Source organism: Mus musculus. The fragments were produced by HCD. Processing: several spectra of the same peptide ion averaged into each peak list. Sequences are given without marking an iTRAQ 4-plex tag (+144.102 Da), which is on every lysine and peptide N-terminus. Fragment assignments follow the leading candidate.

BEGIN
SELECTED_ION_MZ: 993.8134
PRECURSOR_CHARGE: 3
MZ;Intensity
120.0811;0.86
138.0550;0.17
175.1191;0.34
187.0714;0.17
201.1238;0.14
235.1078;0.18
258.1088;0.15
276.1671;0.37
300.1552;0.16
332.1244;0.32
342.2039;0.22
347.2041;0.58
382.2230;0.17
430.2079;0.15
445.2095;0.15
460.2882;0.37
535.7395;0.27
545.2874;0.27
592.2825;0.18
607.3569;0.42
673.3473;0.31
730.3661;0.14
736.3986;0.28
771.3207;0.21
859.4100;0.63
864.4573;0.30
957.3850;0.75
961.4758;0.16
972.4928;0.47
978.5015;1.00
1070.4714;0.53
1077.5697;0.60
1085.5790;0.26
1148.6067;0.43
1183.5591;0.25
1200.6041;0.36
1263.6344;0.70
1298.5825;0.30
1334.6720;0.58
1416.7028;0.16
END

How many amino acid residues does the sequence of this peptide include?
Residue count: 26.

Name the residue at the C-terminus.
Residue: arginine (R).

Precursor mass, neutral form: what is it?
M = (m/z − 1.00728) × 3 = 2978.418 Da.

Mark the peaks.
imm F (120.0811) | y1 (175.1191) | internal-GE (187.0714) | internal-SL (201.1238) | internal-FS (235.1078) | internal-QE (258.1088) | y2 (276.1671) | internal-GEL (300.1552) | internal-LLD (342.2039) | y3 (347.2041) | b3-98 (382.2230) | y4 (460.2882) | b4-98 (545.2874) | y5 (607.3569) | b6-98 (673.3473) | b7-98 (730.3661) | y6 (736.3986) | b6 (771.3207) | b8-98 (859.4100) | y7 (864.4573) | b8 (957.3850) | y8-17 (961.4758) | b9-98 (972.4928) | y8 (978.5015) | b9 (1070.4714) | y9 (1077.5697) | b10-98 (1085.5790) | y10 (1148.6067) | b10 (1183.5591) | b11-98 (1200.6041) | y11 (1263.6344) | b11 (1298.5825) | y12 (1334.6720)

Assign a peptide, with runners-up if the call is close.
APS[Phospho]YGAGELLDFSLADAVNQEFLATR (very strong)

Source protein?
Desmin (Des, P31001), residues 79 to 104.

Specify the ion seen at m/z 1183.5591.
You are looking at b10 at m/z 1183.5591, which corresponds to the first 10 residues (APSYGAGELL), charge 1+.

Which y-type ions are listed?
y1, y2, y3, y4, y5, y6, y7, y8, y9, y10, y11 and y12.

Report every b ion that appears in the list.
b6, b8, b9, b10 and b11.